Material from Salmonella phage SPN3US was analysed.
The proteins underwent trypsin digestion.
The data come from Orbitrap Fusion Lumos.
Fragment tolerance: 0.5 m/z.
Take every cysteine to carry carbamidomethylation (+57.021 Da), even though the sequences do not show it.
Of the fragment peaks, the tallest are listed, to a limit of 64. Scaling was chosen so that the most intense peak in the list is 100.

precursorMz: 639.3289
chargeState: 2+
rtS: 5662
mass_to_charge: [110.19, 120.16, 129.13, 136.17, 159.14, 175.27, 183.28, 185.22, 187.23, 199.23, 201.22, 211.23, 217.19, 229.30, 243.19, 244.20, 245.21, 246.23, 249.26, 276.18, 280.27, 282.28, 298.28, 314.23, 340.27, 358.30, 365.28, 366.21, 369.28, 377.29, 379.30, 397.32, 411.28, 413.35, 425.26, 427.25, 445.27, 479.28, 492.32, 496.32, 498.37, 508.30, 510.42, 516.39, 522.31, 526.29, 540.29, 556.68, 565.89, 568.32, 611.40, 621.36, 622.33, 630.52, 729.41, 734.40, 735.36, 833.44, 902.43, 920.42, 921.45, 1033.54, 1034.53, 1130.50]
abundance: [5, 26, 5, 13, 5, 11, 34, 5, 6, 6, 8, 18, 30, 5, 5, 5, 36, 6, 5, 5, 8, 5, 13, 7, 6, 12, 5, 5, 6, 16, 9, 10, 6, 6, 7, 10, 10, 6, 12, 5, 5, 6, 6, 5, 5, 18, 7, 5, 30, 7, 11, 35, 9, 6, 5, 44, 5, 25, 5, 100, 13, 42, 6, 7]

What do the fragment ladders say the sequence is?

The precursor appears at m/z 639.3289 with charge 2+; its neutral mass is 1276.643 Da.

Stepping through the y ions from the C-terminus, beginning from water plus a proton (19.018):
y1 175.27: +156.25 = R
y2 246.23: +70.96 = A
y3 377.29: +131.06 = M
y4 492.32: +115.03 = D
y5 621.36: +129.04 = E
y6 734.40: +113.04 = L/I
y7 833.44: +99.04 = V
y8 920.42: +86.98 = S
y9 1033.54: +113.12 = L/I
Last y ion to whole peptide (MH+): 244.11 = a gap that could be D + E, or F + P, or L/I + M, or M(+15.99) + P

b series, read from the N-terminus, beginning at a proton (1.007):
b2 245.21: +244.20 = a gap that could be D + E, or F + P, or L/I + M, or M(+15.99) + P
b3 358.30: +113.09 = L/I
b4 445.27: +86.97 = S

Putting the steps together: [244.20]LSVLEDMAR. This is not a full sequence. Mass does not tell L from I, so L stands for either.

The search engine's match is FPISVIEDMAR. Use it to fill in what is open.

244.20 Da is FP, whose residues add up to 244.121.
The whole peptide comes to 1276.649 Da, against 1276.643 measured.

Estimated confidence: 99%
Assignments: 175.27 (y(1)); 217.19 (a(2)); 229.30 (y(2)-NH3); 245.21 (b(2)); 246.23 (y(2)); 340.27 (b(3)-H2O); 358.30 (b(3)); 377.29 (y(3)); 427.25 (b(4)-H2O); 445.27 (b(4)); 492.32 (y(4)); 516.39 (a(5)); 526.29 (b(5)-H2O); 565.89 (y(10)^2); 621.36 (y(5)); 622.33 (y(5) iso1); 630.52 (parent-H2O^2); 734.40 (y(6)); 735.36 (y(6) iso1); 833.44 (y(7)); 902.43 (y(8)-H2O); 920.42 (y(8)); 921.45 (y(8) iso1); 1033.54 (y(9)); 1034.53 (y(9) iso1)